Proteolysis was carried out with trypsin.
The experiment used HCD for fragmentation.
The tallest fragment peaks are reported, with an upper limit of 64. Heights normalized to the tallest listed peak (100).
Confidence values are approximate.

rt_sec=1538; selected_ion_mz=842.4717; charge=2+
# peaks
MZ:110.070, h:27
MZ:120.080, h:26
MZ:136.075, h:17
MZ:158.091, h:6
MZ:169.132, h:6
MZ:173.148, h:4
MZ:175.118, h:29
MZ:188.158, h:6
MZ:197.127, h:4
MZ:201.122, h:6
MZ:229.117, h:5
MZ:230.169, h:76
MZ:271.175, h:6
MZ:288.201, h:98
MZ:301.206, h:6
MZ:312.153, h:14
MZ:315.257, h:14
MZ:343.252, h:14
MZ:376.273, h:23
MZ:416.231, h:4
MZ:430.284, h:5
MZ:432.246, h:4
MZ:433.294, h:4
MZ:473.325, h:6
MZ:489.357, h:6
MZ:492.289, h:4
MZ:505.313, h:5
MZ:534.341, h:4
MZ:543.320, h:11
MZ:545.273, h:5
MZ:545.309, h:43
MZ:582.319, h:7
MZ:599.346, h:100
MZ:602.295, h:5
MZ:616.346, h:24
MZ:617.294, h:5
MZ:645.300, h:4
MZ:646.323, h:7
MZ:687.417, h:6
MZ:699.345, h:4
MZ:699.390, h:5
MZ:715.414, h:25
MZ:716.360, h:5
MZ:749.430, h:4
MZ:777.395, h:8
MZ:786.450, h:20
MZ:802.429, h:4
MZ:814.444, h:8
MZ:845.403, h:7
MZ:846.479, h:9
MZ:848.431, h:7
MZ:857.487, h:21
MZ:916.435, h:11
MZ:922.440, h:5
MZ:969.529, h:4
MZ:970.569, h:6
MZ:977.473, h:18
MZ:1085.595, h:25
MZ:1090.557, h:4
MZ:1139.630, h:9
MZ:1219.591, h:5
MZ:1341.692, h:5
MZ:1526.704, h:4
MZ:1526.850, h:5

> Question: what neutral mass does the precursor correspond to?
1682.929 Da, the result of (m/z minus 1.00728) times 2.

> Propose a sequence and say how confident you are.
(+229.16)-ISDAVAALDPVDLR
Probability: 99%

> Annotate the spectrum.
y1 +R 175.12
y2 +L 288.20
y5 +PVD 599.35
y9 969.53
y11 +AV 1139.63
y13 +SD 1341.69
b1 +(+229.16)-I 343.25
b2 +S 430.28
b3 +D 545.31
b4 +A 616.35
b5 +V 715.41
b6 +A 786.45
b7 +A 857.49
b8 +L 970.57
b9 +D 1085.60
y1-NH3 158.09
y2-NH3 271.18
y5-NH3 582.32
a1 315.26
a5 687.42
PV-CO internal 169.13
PV internal 197.13
LD-CO internal 201.12
LD internal 229.12
DPV internal 312.15
whole tag 230.17

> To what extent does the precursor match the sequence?
The calculated value is m/z 842.4776, and the resulting error is -7.0 ppm.

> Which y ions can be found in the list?
y1, y2, y5, y9, y11 and y13.

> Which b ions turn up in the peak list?
b1, b2, b3, b4, b5, b6, b7, b8 and b9.

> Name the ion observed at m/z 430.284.
Identity of m/z 430.284: b2 - the first 2 residues (IS), charge 1+.